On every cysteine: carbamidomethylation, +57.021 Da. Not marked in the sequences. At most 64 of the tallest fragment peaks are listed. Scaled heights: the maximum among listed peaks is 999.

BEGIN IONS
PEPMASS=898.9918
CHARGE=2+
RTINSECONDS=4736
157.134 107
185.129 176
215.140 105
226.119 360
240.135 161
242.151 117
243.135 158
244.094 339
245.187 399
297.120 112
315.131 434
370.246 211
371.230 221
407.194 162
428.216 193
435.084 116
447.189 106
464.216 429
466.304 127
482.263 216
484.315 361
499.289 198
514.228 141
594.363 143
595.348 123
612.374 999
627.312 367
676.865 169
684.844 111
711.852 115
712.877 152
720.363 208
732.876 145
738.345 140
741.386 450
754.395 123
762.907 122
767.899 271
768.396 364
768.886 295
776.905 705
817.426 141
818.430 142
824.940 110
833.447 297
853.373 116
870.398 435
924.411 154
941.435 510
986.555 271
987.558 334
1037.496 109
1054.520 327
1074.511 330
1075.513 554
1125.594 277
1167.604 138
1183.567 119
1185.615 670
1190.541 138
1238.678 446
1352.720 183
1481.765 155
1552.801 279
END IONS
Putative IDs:
- IEKIQPSGGTNINEALL, 99%
Modifications: none; Calculated monoisotopic mass: 1795.9680 Da; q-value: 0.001; Protein match: Inter-alpha-trypsin inhibitor heavy chain H2 (ITIH2, P19823); Organism: Homo sapiens; Order not fixed by the main ion series: I1-E2, P6-N11
Ion assignments: 157.13 [int AL-28], 185.13 [int AL], 215.14 [a2], 226.12 [int QP], 242.15 [int IQ], 243.14 [b2], 244.09 [int NE], 245.19 [y2], 297.12 [int NEA-18], 315.13 [int NEA], 370.25 [int KIQ], 371.23 [b3], 428.22 [int INEA], 466.30 [b4-18], 484.32 [b4], 499.29 [int EKIQ], 514.23 [int PSGGTN], 594.36 [b5-18], 595.35 [b5-17], 612.37 [b5], 676.87 [b13^2], 732.88 [b14-17^2], 741.39 [b14^2], 767.90 [b15-18^2], 768.40 [b15-17^2], 776.91 [b15^2], 824.94 [b16-17^2], 833.45 [b16^2], 1125.59 [b11], 1167.60 [y12-18], 1185.62 [y12], 1238.68 [b12], 1352.72 [b13], 1481.77 [b14], 1552.80 [b15]

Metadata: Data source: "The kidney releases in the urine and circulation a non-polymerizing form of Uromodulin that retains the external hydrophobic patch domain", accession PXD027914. The sample material stems from Homo sapiens. Proteolytic enzyme: chymotrypsin. The data were collected using HCD fragmentation.